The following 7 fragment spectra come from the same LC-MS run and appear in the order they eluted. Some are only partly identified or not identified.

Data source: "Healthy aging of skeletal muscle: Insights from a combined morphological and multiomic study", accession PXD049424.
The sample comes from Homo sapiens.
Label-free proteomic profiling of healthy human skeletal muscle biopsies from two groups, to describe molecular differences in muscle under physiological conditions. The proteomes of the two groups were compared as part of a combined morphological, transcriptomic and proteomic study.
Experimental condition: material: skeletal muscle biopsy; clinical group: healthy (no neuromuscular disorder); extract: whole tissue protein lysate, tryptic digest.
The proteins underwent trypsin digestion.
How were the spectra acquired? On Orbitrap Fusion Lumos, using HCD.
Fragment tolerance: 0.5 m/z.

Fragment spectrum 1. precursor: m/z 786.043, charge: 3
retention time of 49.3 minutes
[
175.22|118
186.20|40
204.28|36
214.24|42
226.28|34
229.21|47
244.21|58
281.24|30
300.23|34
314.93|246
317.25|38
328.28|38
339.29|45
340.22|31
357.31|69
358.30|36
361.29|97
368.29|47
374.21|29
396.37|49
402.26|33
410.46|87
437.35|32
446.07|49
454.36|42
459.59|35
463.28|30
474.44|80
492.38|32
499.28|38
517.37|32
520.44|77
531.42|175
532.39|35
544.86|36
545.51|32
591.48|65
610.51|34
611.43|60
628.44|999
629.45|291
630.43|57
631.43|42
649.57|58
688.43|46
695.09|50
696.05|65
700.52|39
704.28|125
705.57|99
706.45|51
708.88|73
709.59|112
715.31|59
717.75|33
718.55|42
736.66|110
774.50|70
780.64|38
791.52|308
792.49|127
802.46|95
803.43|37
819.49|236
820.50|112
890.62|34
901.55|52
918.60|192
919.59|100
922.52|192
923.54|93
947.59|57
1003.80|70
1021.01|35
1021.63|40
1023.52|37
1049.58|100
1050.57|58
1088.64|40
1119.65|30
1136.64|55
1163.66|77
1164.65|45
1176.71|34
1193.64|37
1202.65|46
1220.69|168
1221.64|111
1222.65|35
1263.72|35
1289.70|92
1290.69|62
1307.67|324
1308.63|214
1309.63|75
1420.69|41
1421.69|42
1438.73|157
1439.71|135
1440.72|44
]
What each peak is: y1 at 175.22; y3 at 361.29; y4 at 474.44; y5 at 531.42; y6 at 628.44; y6^2 at 314.93; y7 at 791.52; y8 at 922.52; y9 at 1023.52; y11 at 1163.66; y12 at 1220.69; y13 at 1307.67; y14 at 1438.73; b2 at 244.21; b3 at 357.31; b4 at 520.44; b5 at 591.48; b6 at 705.57; b7 at 819.49; b7^2 at 410.46; b8 at 918.60; b9 at 1049.58; b10 at 1136.64; b11 at 1193.64; y10-H2O at 1088.64; y12-H2O at 1202.65; y13-H2O at 1289.70; y14-H2O at 1420.69; b2-H2O at 226.28; b3-H2O at 339.29; b6-NH3 at 688.43; b7-NH3 at 802.46; b8-NH3 at 901.55; b10-NH3 at 1119.65; y5 isotope at 532.39; y6 isotope at 629.45; b6 isotope at 706.45; y7 isotope at 792.49; b7-NH3 isotope at 803.43; b7 isotope at 820.50; b8 isotope at 919.59; y8 isotope at 923.54; b9 isotope at 1050.57; y11 isotope at 1164.65; y12 isotope at 1221.64; y13 isotope at 1308.63; y14 isotope at 1439.71
Top hit: KDLYANNVMSGGT[-18.0106]TMYPGIADR
Confidence in the match: more likely than not
Lower-ranked matches: KDLYANNVMSGGTT[-18.0106]MYPGIADR (less likely)
The site of the modification is ambiguous.
Protein: Actin, alpha skeletal muscle (ACTA1, P68133)
Precursor neutral mass: 2355.107 Da

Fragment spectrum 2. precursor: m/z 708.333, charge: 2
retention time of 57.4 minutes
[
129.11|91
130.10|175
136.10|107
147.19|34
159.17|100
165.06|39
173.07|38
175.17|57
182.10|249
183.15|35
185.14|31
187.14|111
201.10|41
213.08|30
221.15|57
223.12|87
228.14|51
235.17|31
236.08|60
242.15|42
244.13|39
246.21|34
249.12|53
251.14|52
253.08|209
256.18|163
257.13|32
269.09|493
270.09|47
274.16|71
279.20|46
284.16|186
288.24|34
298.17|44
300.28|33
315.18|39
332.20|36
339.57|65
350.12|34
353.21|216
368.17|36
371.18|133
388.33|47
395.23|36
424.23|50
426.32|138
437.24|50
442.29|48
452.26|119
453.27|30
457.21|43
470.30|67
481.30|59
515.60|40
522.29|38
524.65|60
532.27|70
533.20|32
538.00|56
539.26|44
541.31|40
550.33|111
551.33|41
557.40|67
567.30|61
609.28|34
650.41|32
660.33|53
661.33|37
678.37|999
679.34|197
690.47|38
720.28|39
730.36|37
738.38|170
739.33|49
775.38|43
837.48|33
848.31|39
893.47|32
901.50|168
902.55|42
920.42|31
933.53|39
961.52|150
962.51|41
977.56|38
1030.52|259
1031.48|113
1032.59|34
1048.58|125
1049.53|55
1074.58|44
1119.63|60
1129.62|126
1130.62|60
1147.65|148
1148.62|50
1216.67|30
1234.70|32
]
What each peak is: y1 at 182.10; y2 at 269.09; y3 at 368.17; y6 at 738.38; b2 at 253.08; b5 at 550.33; b6 at 678.37; b7 at 775.38; b8 at 961.52; b10 at 1147.65; b11 at 1234.70; y2-H2O at 251.14; y6-H2O at 720.28; b2-H2O at 235.17; b3-H2O at 332.20; b5-H2O at 532.27; b6-H2O at 660.33; b9-H2O at 1030.52; b10-H2O at 1129.62; b11-H2O at 1216.67; a5 at 522.29; a6 at 650.41; a8 at 933.53; a10 at 1119.63; b9 or y9-H2O at 1048.58; Y immonium at 136.10; W immonium at 159.17; b5-H2O isotope at 533.20; b5 isotope at 551.33; b6 isotope at 679.34; y6 isotope at 739.33; b10 isotope at 1148.62
Top hit: HDPSLQPWSVSY
Confidence in the match: almost certain
Molecular formula: C65H90N16O20
Bonds covered: 8 of 11
Protein: Carbonic anhydrase 3 (CA3, P07451)
Precursor neutral mass: 1414.651 Da

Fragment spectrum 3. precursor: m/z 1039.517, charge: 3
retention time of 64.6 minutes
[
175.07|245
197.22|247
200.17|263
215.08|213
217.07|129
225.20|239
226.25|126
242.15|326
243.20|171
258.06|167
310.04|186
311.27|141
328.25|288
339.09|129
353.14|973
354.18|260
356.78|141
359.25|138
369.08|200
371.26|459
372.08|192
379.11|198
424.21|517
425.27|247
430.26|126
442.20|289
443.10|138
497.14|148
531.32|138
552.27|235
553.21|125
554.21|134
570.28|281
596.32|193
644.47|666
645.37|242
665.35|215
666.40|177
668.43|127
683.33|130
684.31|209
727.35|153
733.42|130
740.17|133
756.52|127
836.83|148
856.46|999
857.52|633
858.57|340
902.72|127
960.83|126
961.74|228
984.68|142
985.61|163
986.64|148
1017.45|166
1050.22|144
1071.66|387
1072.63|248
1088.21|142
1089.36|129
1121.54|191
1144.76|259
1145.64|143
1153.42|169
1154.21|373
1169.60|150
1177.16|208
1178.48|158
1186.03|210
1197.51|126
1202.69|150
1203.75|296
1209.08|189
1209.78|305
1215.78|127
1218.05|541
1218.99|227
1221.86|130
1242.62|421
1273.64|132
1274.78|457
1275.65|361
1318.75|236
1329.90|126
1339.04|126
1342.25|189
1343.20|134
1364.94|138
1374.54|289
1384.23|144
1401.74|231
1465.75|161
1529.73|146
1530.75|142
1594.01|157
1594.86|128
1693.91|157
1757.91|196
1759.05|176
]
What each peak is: y1 at 175.07; y3 at 359.25; y4 at 430.26; y5 at 531.32; y6 at 644.47; y8 at 856.46; y9 at 984.68; y10 at 1071.66; y11 at 1202.69; y17^2 at 960.83; y21^2 at 1218.05; b3 at 371.26; b4 at 442.20; b5 at 570.28; b6 at 683.33; b10 at 1197.51; y20-H2O^2 at 1144.76; b3-H2O at 353.14; b4-H2O at 424.21; b5-H2O at 552.27; b6-H2O at 665.35; a2 at 215.08; a10 at 1169.60; y6 isotope at 645.37; y8 isotope at 857.52; y10 isotope at 1072.63
Top hit: ELQAQLQEQQ[+0.9840]VQVEM[+15.9949]DMSKPDLTAALR
Confidence in the match: less likely
Lower-ranked matches: ELQAQLQEQQVQ[+0.9840]VEM[+15.9949]DMSKPDLTAALR (less likely); ELQAQLQEQ[+0.9840]QVQVEM[+15.9949]DMSKPDLTAALR (less likely); ELQAQLQ[+0.9840]EQQVQVEM[+15.9949]DMSKPDLTAALR (less likely)
The site of the modification is ambiguous.
Precursor neutral mass: 3115.529 Da

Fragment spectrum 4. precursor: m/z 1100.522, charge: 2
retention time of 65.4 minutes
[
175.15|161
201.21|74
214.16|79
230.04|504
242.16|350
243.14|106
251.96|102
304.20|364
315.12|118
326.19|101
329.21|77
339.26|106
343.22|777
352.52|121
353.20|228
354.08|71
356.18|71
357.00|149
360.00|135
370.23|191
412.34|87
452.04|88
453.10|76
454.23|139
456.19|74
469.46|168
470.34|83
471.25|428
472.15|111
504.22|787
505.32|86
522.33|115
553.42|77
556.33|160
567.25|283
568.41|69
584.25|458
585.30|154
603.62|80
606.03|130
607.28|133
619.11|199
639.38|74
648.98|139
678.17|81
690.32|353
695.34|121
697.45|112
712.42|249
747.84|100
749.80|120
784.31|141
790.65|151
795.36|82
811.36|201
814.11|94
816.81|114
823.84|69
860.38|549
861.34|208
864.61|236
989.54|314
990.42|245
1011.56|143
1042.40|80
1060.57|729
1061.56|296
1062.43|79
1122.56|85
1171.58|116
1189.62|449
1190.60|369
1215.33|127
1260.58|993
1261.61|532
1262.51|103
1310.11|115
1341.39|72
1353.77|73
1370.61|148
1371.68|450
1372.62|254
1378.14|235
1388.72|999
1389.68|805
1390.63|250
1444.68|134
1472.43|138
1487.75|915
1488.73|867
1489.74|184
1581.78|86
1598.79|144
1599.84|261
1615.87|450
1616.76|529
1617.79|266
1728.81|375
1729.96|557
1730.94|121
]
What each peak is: y1 at 175.15; y2 at 304.20; y4 at 504.22; y6 at 690.32; y8 at 860.38; y9 at 989.54; y10 at 1060.57; y11 at 1189.62; y12 at 1260.58; y13 at 1389.68; y14 at 1488.73; y15 at 1616.76; y16 at 1729.96; b2 at 230.04; b3 at 343.22; b4 at 471.25; b5 at 584.25; b6 at 712.42; b7 at 811.36; b9 at 1011.56; b15 at 1581.78; y11-H2O at 1171.58; y15-H2O at 1598.79; b3-NH3 at 326.19; b4-NH3 at 454.23; b5-NH3 at 567.25; b6-NH3 at 695.34; b10-H2O at 1122.56; a3 at 315.12; a5 at 556.33; b4 isotope at 472.15; y4 isotope at 505.32; b5-NH3 isotope at 568.41; b5 isotope at 585.30; y8 isotope at 861.34; y9 isotope at 990.42; y10 isotope at 1061.56; y11 isotope at 1190.60; y12 isotope at 1261.61; y13 isotope at 1390.63; y14 isotope at 1489.74; y15 isotope at 1617.79; y16 isotope at 1730.94
Top hit: NDLQLQVQ[+0.9840]AEAEGLADAEER
Confidence in the match: about even
Lower-ranked matches: NDLQLQVQAEAEGLADAEER at M+1 (less likely); NDLQLQ[+0.9840]VQAEAEGLADAEER (less likely)
Protein: Myosin-2 (MYH2, Q9UKX2)
Precursor neutral mass: 2199.029 Da

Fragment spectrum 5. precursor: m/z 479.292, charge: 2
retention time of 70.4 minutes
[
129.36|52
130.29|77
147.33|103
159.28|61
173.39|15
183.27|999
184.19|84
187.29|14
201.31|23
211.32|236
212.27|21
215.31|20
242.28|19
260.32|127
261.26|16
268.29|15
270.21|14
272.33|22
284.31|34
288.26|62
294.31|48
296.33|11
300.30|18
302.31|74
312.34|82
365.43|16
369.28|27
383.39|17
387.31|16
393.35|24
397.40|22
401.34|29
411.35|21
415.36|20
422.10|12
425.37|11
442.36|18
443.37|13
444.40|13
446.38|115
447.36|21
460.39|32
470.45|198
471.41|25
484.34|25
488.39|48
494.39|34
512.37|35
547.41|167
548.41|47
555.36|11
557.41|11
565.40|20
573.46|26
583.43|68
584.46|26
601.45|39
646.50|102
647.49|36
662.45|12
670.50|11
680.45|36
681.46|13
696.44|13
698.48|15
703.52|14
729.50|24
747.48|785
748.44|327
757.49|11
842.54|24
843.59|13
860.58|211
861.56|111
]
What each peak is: y1 at 147.33; y2 at 260.32; y3 at 446.38; y4 at 547.41; y5 at 646.50; y6 at 747.48; y7 at 860.58; b2 at 211.32; b3 at 312.34; b4 at 411.35; b5 at 512.37; y1-NH3 at 130.29; y6-H2O at 729.50; y7-H2O at 842.54; b3-H2O at 294.31; b4-H2O at 393.35; b5-H2O at 494.39; b6-H2O at 680.45; a2 at 183.27; a3 at 284.31; precursor-H2O^2 at 470.45; W immonium at 159.28; y3 isotope at 447.36; y4 isotope at 548.41; y5 isotope at 647.49; b6-H2O isotope at 681.46; y6 isotope at 748.44; y7 isotope at 861.56
Top hit: PITVTWLK
Confidence in the match: almost certain
Molecular formula: C47H76N10O11
Bonds covered: 7 of 7
Protein: Titin (TTN, Q8WZ42)
Precursor neutral mass: 956.569 Da

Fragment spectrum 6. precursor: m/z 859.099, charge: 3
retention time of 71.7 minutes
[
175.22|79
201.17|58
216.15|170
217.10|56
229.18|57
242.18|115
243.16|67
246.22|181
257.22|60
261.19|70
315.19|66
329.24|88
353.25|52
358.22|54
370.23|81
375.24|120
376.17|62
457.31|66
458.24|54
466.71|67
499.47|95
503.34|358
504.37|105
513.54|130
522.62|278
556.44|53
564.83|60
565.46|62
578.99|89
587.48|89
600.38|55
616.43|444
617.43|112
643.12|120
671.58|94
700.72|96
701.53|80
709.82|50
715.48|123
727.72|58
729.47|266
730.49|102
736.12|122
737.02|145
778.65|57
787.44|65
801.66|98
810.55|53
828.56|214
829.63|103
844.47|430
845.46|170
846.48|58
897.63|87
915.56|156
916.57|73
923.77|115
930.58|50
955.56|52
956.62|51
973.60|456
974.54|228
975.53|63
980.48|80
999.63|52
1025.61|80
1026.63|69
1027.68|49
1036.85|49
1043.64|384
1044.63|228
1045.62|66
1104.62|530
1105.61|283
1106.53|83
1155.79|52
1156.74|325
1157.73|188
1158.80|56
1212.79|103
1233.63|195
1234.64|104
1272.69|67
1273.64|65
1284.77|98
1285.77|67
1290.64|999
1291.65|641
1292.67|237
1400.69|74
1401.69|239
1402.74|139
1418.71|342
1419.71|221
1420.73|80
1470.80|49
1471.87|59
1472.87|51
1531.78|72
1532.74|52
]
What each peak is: y1 at 175.22; y2 at 246.22; y3 at 375.24; y4 at 503.34; y5 at 616.43; y6 at 729.47; y7 at 844.47; y8 at 973.60; y9 at 1104.62; y10 at 1233.63; y11 at 1290.64; y12 at 1418.71; y12^2 at 709.82; y13 at 1531.78; b2 at 257.22; b3 at 370.23; b4 at 499.47; b5 at 600.38; b6 at 715.48; b7 at 828.56; b8 at 915.56; b11 at 1285.77; b13 at 1471.87; y8-H2O at 955.56; y11-H2O at 1272.69; y12-H2O at 1400.69; y12-NH3 at 1401.69; b3-NH3 at 353.25; b7-H2O at 810.55; b8-H2O at 897.63; b20-H2O^2 at 1156.74; y4 isotope at 504.37; y5 isotope at 617.43; y6 isotope at 730.49; b7 isotope at 829.63; y7 isotope at 845.46; b8 isotope at 916.57; y8 isotope at 974.54; y9 isotope at 1105.61; y10 isotope at 1234.64; y11 isotope at 1291.65; y12-NH3 isotope at 1402.74; y12 isotope at 1419.71; b13 isotope at 1472.87; y13 isotope at 1532.74
Top hit: KKLETDISQ[+0.9840]IQGEMEDIIQEAR
Confidence in the match: more likely than not
Lower-ranked matches: KKLETDISQIQGEMEDIIQEAR at M+1 (less likely); KKLETDISQIQ[+0.9840]GEMEDIIQEAR (less likely)
Protein: Myosin-1 (MYH1, P12882)
Precursor neutral mass: 2574.275 Da

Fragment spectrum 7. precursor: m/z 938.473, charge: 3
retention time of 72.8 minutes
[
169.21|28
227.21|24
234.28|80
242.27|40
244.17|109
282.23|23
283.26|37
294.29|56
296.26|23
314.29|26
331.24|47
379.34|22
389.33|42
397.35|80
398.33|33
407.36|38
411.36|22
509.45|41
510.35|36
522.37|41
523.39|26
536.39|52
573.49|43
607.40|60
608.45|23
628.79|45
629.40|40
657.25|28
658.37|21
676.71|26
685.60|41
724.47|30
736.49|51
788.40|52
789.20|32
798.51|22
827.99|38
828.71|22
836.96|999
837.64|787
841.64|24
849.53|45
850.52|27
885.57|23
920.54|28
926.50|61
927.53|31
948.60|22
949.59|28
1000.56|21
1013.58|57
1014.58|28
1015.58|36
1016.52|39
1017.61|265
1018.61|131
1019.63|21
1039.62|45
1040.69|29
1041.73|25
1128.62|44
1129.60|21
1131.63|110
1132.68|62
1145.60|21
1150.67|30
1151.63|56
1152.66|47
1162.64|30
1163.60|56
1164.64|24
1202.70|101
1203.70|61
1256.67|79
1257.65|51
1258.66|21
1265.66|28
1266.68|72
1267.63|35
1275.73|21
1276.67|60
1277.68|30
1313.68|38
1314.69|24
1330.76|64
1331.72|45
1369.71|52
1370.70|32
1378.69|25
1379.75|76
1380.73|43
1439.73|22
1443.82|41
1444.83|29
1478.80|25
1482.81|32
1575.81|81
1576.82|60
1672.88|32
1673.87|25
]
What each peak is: y4 at 389.33; y5 at 536.39; y6 at 607.40; y7 at 736.49; y8 at 849.53; y9 at 920.54; y10 at 1017.61; y11 at 1131.63; y12 at 1202.70; y13 at 1330.76; y14 at 1443.82; b2 at 244.17; b3 at 331.24; b10 at 1013.58; b11 at 1128.62; b12 at 1256.67; b13 at 1369.71; b13^2 at 685.60; b14 at 1482.81; b16^2 at 841.64; y10-NH3 at 1000.56; b5-H2O^2 at 234.28; y6 isotope at 608.45; y8 isotope at 850.52; b10 isotope at 1014.58; y10 isotope at 1018.61; b11 isotope at 1129.60; y11 isotope at 1132.68; b12 isotope at 1257.65; y13 isotope at 1331.72; b13 isotope at 1370.70; y14 isotope at 1444.83
Top hit: DQSPGKGTLEDQIIQANPALEAFGNAK at M+1
Confidence in the match: less likely
Lower-ranked matches: DQSPGKGTLEDQIIQAN[+0.9840]PALEAFGNAK (less likely); DQSPGKGTLEDQIIQ[+0.9840]ANPALEAFGNAK (less likely)
Protein: Myosin-7 (MYH7, P12883)
Precursor neutral mass: 2812.397 Da (M+1 peak)